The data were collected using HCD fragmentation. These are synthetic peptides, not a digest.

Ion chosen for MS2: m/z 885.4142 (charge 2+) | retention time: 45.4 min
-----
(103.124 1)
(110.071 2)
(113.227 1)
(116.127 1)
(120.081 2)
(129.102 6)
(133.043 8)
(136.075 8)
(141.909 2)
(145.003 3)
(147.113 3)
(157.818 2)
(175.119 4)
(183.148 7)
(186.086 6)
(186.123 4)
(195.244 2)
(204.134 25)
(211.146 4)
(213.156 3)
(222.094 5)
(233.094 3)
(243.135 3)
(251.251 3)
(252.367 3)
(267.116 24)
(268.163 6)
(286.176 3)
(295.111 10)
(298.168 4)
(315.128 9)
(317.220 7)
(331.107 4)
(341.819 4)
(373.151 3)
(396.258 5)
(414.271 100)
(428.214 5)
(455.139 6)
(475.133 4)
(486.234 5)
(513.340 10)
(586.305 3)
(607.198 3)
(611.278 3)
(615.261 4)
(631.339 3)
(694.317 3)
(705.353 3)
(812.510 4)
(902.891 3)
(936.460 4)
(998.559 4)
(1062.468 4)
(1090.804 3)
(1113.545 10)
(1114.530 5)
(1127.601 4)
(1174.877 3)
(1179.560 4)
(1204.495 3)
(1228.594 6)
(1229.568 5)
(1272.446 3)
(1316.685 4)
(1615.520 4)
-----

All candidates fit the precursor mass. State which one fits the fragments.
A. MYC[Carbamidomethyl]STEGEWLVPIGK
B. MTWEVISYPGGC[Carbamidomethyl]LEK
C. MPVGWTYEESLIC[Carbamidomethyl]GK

(A)

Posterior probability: 0.99
Annotation: y1 (147.11), y2 (204.13), y3 (317.22), y4 (414.27), y5 (513.34), y7 (812.51), y9 (998.56), y10 (1127.60), b2 (295.11), b3 (455.14), y1-H2O (129.10), y2-H2O (186.12), y4-H2O (396.26), a2 (267.12), internal PI-CO (183.15), internal PI (211.15), internal PIG (268.16), internal GEW (373.15), internal GEWL (486.23), C(cam) immonium (133.04), Y immonium (136.08)